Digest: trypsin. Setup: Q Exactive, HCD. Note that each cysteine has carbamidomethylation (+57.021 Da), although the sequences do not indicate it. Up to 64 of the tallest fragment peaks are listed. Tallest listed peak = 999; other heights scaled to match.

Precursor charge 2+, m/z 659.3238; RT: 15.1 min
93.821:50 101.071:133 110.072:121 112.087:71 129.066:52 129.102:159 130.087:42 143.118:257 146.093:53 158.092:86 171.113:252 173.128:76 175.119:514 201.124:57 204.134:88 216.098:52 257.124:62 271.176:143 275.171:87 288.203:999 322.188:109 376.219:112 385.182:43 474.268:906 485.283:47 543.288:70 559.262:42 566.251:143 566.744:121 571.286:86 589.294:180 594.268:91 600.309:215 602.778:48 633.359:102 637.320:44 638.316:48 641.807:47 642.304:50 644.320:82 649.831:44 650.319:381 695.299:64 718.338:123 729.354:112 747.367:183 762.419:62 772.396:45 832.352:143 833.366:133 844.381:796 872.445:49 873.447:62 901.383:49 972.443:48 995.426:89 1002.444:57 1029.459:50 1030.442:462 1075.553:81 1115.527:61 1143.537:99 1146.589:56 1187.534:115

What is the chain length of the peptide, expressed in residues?
The peptide has 11 residues.

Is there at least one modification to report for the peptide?
Yes, the peptide bears deamidation on N7.

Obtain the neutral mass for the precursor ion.
Applying (m/z − 1.00728) × 2 yields 1316.633 Da.

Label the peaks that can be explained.
  175.119 y1 +R
  288.203 y2 +L
  474.268 y4 +GE
  589.294 y5 +N(+0.98)
  718.338 y6 +E
  833.366 y7 +D
  559.262 y9++ +QR
  602.778 y10++ +S
  201.124 b2 +IS
  485.283 b4 +QR
  600.309 b5 +D
  729.354 b6 +E
  844.381 b7 +N(+0.98)
  1030.442 b9 +GE
  1143.537 b10 +L
  158.092 y1-NH3
  271.176 y2-NH3
  571.286 y5-H2O
  972.443 y8-NH3
  1187.534 y10-NH3
  594.268 y10-NH3++
  173.128 a2
  1002.444 a9
  1115.527 a10
  650.319 p-H2O++
  216.098 int. SQ
  101.071 imm Q
  112.087 imm R-NH3

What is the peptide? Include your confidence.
{"ISQRDEN(+0.98)GELR": "99%"}

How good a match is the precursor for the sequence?
theoretical_mz=659.3233; error=+0.8 ppm.

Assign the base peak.
The annotation at m/z 288.203 is y2, which stands for the last 2 residues (LR), charge 1+.

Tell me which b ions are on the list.
b2, b4, b5, b6, b7, b9 and b10.